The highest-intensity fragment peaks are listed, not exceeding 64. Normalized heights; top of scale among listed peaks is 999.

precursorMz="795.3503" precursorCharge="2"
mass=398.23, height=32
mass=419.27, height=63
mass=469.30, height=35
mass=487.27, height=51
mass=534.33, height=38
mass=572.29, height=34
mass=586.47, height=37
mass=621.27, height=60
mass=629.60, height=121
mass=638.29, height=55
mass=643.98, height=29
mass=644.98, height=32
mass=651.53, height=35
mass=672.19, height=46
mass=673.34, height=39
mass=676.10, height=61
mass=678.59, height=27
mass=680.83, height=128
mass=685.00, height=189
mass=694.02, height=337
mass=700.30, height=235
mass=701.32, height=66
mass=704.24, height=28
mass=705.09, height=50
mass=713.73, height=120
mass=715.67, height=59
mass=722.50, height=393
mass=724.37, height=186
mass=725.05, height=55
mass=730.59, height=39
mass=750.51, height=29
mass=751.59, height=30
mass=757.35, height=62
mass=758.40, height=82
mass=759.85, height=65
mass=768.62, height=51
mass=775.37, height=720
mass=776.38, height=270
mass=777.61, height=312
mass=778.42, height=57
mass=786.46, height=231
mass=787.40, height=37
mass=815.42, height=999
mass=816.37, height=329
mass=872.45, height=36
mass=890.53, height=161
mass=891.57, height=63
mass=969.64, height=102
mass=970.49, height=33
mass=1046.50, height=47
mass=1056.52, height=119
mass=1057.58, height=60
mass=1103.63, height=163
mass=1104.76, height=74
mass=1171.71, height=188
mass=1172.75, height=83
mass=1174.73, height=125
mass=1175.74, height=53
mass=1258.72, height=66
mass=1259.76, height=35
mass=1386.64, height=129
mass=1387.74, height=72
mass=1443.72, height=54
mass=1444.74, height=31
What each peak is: 419.27 (y4), 534.33 (y5 +D), 621.27 (y6 +S), 775.37 (y8 +PG), 890.53 (y9 +D), 1046.50 (y10 +R), 1103.63 (y11 +G), 1174.73 (y12 +A), 680.83 (y14^2 +GE), 724.37 (y15^2 +S), 487.27 (b6), 700.30 (b8 +GR), 815.42 (b9 +D), 969.64 (b11 +PG), 1056.52 (b12 +S), 1171.71 (b13 +D), 1258.72 (b14 +S), 1386.64 (b15 +Q), 694.02 (b15^2), 1443.72 (b16 +G), 722.50 (b16^2), 757.35 (y8-18), 758.40 (y8-17), 872.45 (y9-18), 398.23 (b5-18), 469.30 (b6-18), 685.00 (b15-18^2), 786.46 (prec-18^2), 701.32 (b8 iso1), 776.38 (y8 iso1), 816.37 (b9 iso1), 891.57 (y9 iso1), 970.49 (b11 iso1), 1057.58 (b12 iso1), 1104.76 (y11 iso1), 1172.75 (b13 iso1), 1175.74 (y12 iso1), 1259.76 (b14 iso1), 1387.74 (b15 iso1), 1444.74 (b16 iso1)
Peptide: AASGEAGRDPGSDSQGQ
Chance of being right: 0.99
Chemical formula: C60H96N22O29
Calculated mass: 1588.6714 Da
Backbone bonds with an ion: 13 of 16
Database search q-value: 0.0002
Protein: Protein GrpE (grpE, A0A1E7YX74)
Taxon: Acidithiobacillus caldus

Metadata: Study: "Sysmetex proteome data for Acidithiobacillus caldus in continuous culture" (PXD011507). The sample under study is from Acidithiobacillus caldus. Acetone-precipitated proteins dissolved in urea/thiourea, reduced with DTT, alkylated with iodoacetamide, digested with LysC then trypsin, desalted on STAGE tips; nano-LC with a 180 min gradient, Orbitrap MS/MS, positive mode, data-dependent acquisition. Sample details: strain: DSM 8584; genome: GCF_000175575.2; setting: axenic continuous culture, 38 °C; medium: Mackintosh basal salt medium with 5 mM potassium tetrathionate, pH 2.0. Proteins were proteolysed with trypsin. Recorded with CID fragmentation (instrument: LTQ Orbitrap Elite). MS2 resolution: low (0.5 m/z tolerance).